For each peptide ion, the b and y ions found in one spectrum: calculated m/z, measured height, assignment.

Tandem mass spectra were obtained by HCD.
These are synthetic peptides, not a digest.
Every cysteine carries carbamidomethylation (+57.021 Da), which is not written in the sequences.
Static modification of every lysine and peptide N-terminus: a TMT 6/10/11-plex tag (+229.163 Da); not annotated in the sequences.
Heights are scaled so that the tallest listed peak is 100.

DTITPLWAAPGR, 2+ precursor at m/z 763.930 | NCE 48
175.119 = 52 = y1;
232.140 = 5 = y2;
329.193 = 48 = y3;
345.197 = 100 = b1;
400.230 = 21 = y4;
446.245 = 90 = b2;
471.267 = 18 = y5;
541.311 = 8 = y10^2;
559.329 = 45 = b3;
657.347 = 9 = y6;
660.377 = 49 = b4;
757.429 = 6 = b5;
770.431 = 3 = y7;
867.484 = 12 = y8;
870.513 = 20 = b6;
968.531 = 2 = y9;
1081.615 = 2 = y10;
1182.663 = 5 = y11

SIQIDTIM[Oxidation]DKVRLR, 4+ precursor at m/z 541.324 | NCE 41
175.119 = 44 = y1;
288.203 = 7 = y2;
300.882 = 35 = y5^3;
317.202 = 29 = b1;
339.224 = 5 = y6^3;
430.286 = 85 = b2;
450.819 = 27 = y5^2;
459.613 = 12 = y9^3;
497.955 = 1 = y10^3;
508.332 = 8 = y6^2;
558.345 = 100 = b3;
581.850 = 2 = y7^2;
638.392 = 2 = y8^2;
663.392 = 5 = b13^3;
671.429 = 12 = b4;
688.916 = 6 = y9^2;
746.429 = 3 = y10^2;
786.456 = 34 = b5;
887.504 = 9 = b6

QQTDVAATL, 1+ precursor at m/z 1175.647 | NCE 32
358.229 = 22 = b1;
486.287 = 20 = b2;
587.335 = 13 = b3;
702.362 = 100 = b4;
801.430 = 51 = b5;
872.468 = 51 = b6;
943.505 = 33 = b7;
1044.552 = 13 = b8

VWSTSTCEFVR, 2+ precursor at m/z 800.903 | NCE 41
175.119 = 100 = y1;
274.187 = 11 = y2;
329.239 = 89 = b1;
421.256 = 35 = y3;
515.318 = 31 = b2;
550.298 = 10 = y4;
602.350 = 26 = b3;
703.398 = 22 = b4;
710.329 = 9 = y5;
790.430 = 19 = b5;
811.377 = 8 = y6;
891.477 = 13 = b6;
898.409 = 13 = y7;
999.456 = 10 = y8;
1051.508 = 8 = b7;
1086.488 = 20 = y9;
1180.551 = 12 = b8;
1272.568 = 28 = y10;
1327.619 = 4 = b9;
1426.687 = 6 = b10

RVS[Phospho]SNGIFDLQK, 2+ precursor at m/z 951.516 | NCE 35
376.276 = 79 = y1;
386.271 = 41 = b1;
485.340 = 8 = b2;
504.334 = 28 = y2;
617.418 = 100 = y3;
732.445 = 14 = y4;
879.514 = 28 = y5;
992.598 = 5 = y6;
1049.619 = 11 = y7;
1163.662 = 5 = y8;
1170.587 = 15 = b8;
1250.694 = 12 = y9;
1285.614 = 4 = b9

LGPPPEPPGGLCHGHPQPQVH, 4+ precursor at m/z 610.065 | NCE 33
156.077 = 32 = y1;
255.145 = 8 = y2;
343.254 = 9 = b1;
346.174 = 1 = y9^3;
353.188 = 8 = y6^2;
383.204 = 1 = y3;
400.276 = 100 = b2;
421.717 = 1 = y7^2;
450.228 = 3 = y8^2;
480.257 = 33 = y4;
497.328 = 27 = b3;
507.577 = 22 = y14^3;
539.928 = 72 = y15^3;
594.381 = 2 = b4;
598.773 = 2 = y10^2;
647.644 = 1 = y18^3;
683.825 = 9 = y12^2;
705.368 = 19 = y6;
712.336 = 11 = y13^2;
760.862 = 39 = y14^2;
809.389 = 36 = y15^2;
820.477 = 79 = b6;
842.427 = 2 = y7;
899.448 = 3 = y8;
922.436 = 2 = y17^2;
1036.507 = 2 = y9;
1196.538 = 1 = y10;
1366.643 = 2 = y12

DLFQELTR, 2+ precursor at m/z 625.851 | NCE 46
175.119 = 80 = y1;
276.167 = 12 = y2;
345.197 = 100 = b1;
389.251 = 20 = y3;
458.281 = 88 = b2;
518.293 = 9 = y4;
605.350 = 77 = b3;
646.352 = 6 = y5;
733.408 = 48 = b4;
793.420 = 9 = y6;
862.451 = 28 = b5;
906.504 = 30 = y7;
975.535 = 2 = b6

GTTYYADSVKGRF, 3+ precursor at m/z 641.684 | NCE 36
166.086 = 2 = y1;
287.192 = 3 = b1;
368.737 = 1 = y4^2;
379.209 = 3 = y3;
418.271 = 2 = y5^2;
461.787 = 100 = y6^2;
489.287 = 12 = b3;
519.301 = 3 = y7^2;
554.819 = 2 = y8^2;
636.351 = 9 = y9^2;
652.350 = 26 = b4;
717.883 = 3 = y10^2;
736.467 = 2 = y4;
772.922 = 5 = b10^2;
801.432 = 4 = b11^2;
815.414 = 10 = b5;
818.930 = 2 = y12^2;
886.451 = 4 = b6;
922.567 = 4 = y6;
1001.478 = 27 = b7;
1037.594 = 2 = y7;
1088.510 = 1 = b8;
1108.631 = 3 = y8;
1271.695 = 2 = y9

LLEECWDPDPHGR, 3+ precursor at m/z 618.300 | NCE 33
175.119 = 2 = y1;
232.140 = 8 = y2;
233.630 = 27 = y4^2;
291.143 = 2 = y5^2;
339.670 = 32 = y6^2;
343.254 = 7 = b1;
369.199 = 4 = y3;
397.183 = 3 = y7^2;
456.338 = 13 = b2;
466.252 = 100 = y4;
581.279 = 5 = y5;
585.381 = 21 = b3;
678.332 = 54 = y6;
714.424 = 31 = b4;
793.359 = 10 = y7;
874.454 = 27 = b5;
979.438 = 3 = y8;
1060.533 = 1 = b6;
1175.560 = 12 = b7;
1387.640 = 2 = b9

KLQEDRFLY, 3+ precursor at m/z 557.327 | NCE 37
182.081 = 23 = y1;
294.218 = 28 = b1^2;
295.165 = 10 = y2;
350.760 = 25 = b2^2;
414.789 = 42 = b3^2;
479.310 = 36 = b4^2;
536.824 = 100 = b5^2;
587.428 = 6 = b1;
598.335 = 64 = y4;
614.874 = 13 = b6^2;
713.362 = 38 = y5;
842.404 = 20 = y6;
970.463 = 22 = y7;
1083.547 = 48 = y8

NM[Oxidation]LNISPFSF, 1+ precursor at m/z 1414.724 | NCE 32
253.118 = 2 = y2;
344.213 = 32 = b1;
491.249 = 28 = b2;
497.239 = 20 = y4;
584.271 = 10 = y5;
604.333 = 24 = b3;
718.376 = 100 = b4;
831.460 = 78 = b5;
918.492 = 84 = b6;
1162.613 = 8 = b8;
1249.645 = 6 = b9